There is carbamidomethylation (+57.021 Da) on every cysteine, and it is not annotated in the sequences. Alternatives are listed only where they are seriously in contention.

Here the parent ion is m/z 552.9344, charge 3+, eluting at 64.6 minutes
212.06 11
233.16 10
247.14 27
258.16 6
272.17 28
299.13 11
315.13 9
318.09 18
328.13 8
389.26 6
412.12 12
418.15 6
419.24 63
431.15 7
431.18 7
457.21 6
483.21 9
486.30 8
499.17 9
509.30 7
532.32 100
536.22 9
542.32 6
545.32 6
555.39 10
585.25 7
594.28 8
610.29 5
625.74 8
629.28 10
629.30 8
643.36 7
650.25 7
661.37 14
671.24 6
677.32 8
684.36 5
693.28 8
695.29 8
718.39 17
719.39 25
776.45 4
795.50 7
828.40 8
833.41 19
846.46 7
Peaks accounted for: {"272.17": "y2", "419.24": "y3", "532.32": "y4", "661.37": "y5", "718.39": "y6", "833.41": "y7", "247.14": "b2", "677.32": "b6", "643.36": "y5-H2O", "318.09": "int(SDD)"}
Sequence: VFISDDFDGELFPR (0.99)
Modified residues: none
Molecular formula: C77H109N17O24
Monoisotopic mass: 1655.7831 Da
Mass error: -1.1 ppm
Share of listed intensity explained: 51%
Observed mass: 1655.781 Da

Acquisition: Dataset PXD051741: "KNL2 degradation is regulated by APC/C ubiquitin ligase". This sample is of Arabidopsis thaliana origin. Experimental condition: extract: IgG bead affinity purification, in-gel tryptic digest. Digest: trypsin. Acquisition instrument: maXis.